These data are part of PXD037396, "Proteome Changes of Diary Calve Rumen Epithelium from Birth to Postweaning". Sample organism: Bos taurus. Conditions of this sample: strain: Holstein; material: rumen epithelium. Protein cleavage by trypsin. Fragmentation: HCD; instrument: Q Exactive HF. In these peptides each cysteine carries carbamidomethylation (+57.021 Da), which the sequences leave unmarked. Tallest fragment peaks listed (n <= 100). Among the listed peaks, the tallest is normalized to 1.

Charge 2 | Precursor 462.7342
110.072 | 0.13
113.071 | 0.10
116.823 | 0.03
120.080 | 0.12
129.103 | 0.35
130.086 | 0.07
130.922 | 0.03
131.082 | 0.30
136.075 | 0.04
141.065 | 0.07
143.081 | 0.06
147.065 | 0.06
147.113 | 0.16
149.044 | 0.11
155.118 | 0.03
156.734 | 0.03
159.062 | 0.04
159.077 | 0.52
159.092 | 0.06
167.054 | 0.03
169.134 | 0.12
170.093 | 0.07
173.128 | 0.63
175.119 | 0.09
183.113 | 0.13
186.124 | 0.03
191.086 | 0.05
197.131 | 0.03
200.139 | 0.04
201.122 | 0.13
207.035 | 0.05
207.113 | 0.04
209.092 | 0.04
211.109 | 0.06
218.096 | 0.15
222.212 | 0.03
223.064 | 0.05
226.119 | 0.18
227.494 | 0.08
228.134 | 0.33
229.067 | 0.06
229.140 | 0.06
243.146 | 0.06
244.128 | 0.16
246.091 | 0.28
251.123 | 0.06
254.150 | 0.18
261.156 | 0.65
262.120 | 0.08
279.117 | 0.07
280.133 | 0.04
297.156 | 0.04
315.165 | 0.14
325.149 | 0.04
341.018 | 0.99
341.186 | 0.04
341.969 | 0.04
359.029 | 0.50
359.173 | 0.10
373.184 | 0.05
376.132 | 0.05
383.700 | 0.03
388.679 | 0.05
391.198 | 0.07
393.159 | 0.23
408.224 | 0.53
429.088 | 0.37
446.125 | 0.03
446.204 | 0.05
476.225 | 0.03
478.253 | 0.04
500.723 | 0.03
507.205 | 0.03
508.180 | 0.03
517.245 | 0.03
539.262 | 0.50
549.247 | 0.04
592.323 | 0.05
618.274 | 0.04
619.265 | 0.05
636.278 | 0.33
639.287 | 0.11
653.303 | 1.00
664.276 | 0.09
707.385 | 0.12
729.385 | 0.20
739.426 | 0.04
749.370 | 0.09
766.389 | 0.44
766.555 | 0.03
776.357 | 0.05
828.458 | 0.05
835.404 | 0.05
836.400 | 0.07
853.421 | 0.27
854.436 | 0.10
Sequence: ASLNMFNK
Confidence in the match: 99%
Formula: C40H65N11O12S
Calculated mass: 923.4535 Da
Share of listed intensity explained: 63%
Bond coverage: 7 of 7
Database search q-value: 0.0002
Neutral mass: 923.454 Da
Residues the ladder does not order: none
Annotation: 147.113 -> y1, 261.156 -> y2, 408.224 -> y3, 539.262 -> y4, 653.303 -> y5, 766.389 -> y6, 383.700 -> y6++, 853.421 -> y7, 159.077 -> b2, 517.245 -> b5, 129.103 -> y1-H2O, 130.086 -> y1-NH3, 243.146 -> y2-H2O, 244.128 -> y2-NH3, 391.198 -> y3-NH3, 636.278 -> y5-NH3, 749.370 -> y6-NH3, 835.404 -> y7-H2O, 836.400 -> y7-NH3, 141.065 -> b2-H2O, 254.150 -> b3-H2O, 131.082 -> a2, 173.128 -> internal-SL-CO, 183.113 -> internal-SL-H2O, 200.139 -> internal-LN-CO, 201.122 -> internal-SL, 218.096 -> internal-NM-CO, 228.134 -> internal-LN, 246.091 -> internal-NM, 251.123 -> internal-MF-CO, 262.120 -> internal-FN, 279.117 -> internal-MF, 297.156 -> internal-SLN-H2O, 315.165 -> internal-SLN, 359.173 -> internal-LNM, 393.159 -> internal-NMF, 446.204 -> internal-SLNM, 507.205 -> internal-NMFN, 120.080 -> imm(F), 229.140 -> internal-LN M+1